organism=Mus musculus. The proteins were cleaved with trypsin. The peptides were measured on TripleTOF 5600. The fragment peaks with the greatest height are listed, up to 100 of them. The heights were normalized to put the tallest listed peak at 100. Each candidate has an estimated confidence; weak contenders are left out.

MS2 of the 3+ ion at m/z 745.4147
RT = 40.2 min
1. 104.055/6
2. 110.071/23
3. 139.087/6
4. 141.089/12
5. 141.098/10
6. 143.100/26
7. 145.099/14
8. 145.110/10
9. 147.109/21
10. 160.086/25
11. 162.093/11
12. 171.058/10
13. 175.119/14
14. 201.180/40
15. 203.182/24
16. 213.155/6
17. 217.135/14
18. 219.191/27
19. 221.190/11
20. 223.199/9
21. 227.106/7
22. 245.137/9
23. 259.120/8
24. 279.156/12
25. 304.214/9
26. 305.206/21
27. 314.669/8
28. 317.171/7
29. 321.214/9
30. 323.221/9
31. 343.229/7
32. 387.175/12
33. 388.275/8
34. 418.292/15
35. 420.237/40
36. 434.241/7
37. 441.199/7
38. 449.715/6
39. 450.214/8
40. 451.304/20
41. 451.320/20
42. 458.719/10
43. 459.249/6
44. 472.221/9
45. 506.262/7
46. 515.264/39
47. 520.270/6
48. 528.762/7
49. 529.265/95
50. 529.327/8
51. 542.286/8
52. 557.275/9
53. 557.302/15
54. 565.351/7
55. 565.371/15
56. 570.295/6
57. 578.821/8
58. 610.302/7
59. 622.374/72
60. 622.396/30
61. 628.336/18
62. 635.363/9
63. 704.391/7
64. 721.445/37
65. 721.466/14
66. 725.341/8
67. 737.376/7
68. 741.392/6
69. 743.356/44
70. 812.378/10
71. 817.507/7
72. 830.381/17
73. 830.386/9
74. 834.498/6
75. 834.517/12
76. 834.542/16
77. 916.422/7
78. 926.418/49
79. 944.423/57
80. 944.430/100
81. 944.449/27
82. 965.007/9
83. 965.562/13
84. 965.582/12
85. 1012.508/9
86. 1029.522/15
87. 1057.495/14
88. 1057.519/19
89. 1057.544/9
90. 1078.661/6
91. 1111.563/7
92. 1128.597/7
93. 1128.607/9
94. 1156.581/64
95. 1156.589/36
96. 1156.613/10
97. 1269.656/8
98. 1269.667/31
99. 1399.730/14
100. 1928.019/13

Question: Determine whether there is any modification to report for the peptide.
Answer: The answer is yes: an iTRAQ 8-plex tag on the N-terminus and an iTRAQ 8-plex tag on K15.

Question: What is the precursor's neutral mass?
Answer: Neutral mass = 3 × (m/z − 1.00728) = 2233.222 Da.

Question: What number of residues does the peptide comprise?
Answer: Its length is 15 residues.

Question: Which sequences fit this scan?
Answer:
1. (itraq8)-DHADSNIVIMLVGNK(itraq8), probability 99%

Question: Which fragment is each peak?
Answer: 451.320 -> y1 | 565.371 -> y2 | 622.374 -> y3 | 721.445 -> y4 | 834.542 -> y5 | 965.582 -> y6 | 1078.661 -> y7 | 420.237 -> b1 | 557.302 -> b2 | 279.156 -> b2^2+ | 628.336 -> b3 | 314.669 -> b3^2+ | 743.356 -> b4 | 830.386 -> b5 | 944.430 -> b6 | 1057.519 -> b7 | 529.265 -> b7^2+ | 1156.589 -> b8 | 1269.667 -> b9 | 817.507 -> y5-NH3 | 725.341 -> b4-H2O | 812.378 -> b5-H2O | 926.418 -> b6-H2O | 570.295 -> b8-NH3^2+ | 1029.522 -> a7 | 1128.597 -> a8 | 104.055 -> immonium M | 110.071 -> immonium H

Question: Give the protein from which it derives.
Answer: Ras-related protein Rab-11B (Rab11b, P46638), residues 111 to 125 (not unique: other genes encoding it, 1).